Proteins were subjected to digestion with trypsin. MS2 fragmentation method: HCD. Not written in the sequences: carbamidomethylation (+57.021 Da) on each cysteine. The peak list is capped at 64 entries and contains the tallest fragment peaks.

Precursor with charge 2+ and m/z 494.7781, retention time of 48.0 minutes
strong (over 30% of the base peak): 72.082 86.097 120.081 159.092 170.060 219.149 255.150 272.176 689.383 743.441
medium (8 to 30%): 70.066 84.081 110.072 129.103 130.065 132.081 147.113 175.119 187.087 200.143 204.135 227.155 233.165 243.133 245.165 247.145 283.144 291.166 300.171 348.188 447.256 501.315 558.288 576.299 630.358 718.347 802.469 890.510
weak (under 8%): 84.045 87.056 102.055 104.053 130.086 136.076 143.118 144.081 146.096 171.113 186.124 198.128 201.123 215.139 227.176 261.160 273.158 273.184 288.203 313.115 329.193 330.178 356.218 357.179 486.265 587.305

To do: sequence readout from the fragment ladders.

With m/z 494.7781 and charge 2+, the precursor has a neutral mass of 987.542 Da.

For the y series, read from the C-terminus and start from water plus a proton (19.018):
y1 147.113: +128.095 = K
y2 204.135: +57.022 = G
y3 291.166: +87.031 = S
y4 348.188: +57.022 = G
y5 447.256: +99.068 = V
y6 576.299: +129.043 = E
y7 689.383: +113.084 = L/I
y8 802.469: +113.086 = L/I
From the final y ion to the whole peptide (MH+): 186.08 = W

Answer: the peptide is WLLEVGSGK, with calculated mass 987.539 Da. These steps cannot tell L from I.

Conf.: 0.99
Explained peaks:
- 147.113: y1
- 204.135: y2
- 291.166: y3
- 348.188: y4
- 447.256: y5
- 576.299: y6
- 689.383: y7
- 802.469: y8
- 300.171: b2
- 129.103: y1-H2O
- 130.086: y1-NH3
- 186.124: y2-H2O
- 273.158: y3-H2O
- 330.178: y4-H2O
- 558.288: y6-H2O
- 272.176: a2
- 486.265: parent-NH3²⁺
- 215.139: int. LE-CO
- 227.176: int. LL
- 243.133: int. LE
- 356.218: int. LLE
- 72.082: V immonium
- 84.045: E-H2O immonium
- 84.081: K-NH3 immonium
- 86.097: L/I immonium
- 102.055: E immonium
- 159.092: W immonium
Probable co-eluting peptide: VFLENVIR, charge 2, m/z 495.29; its peaks: y1 175.119, b2 247.145, y2 288.203, y4 501.315, y5 630.358, y6 743.441, y7 890.510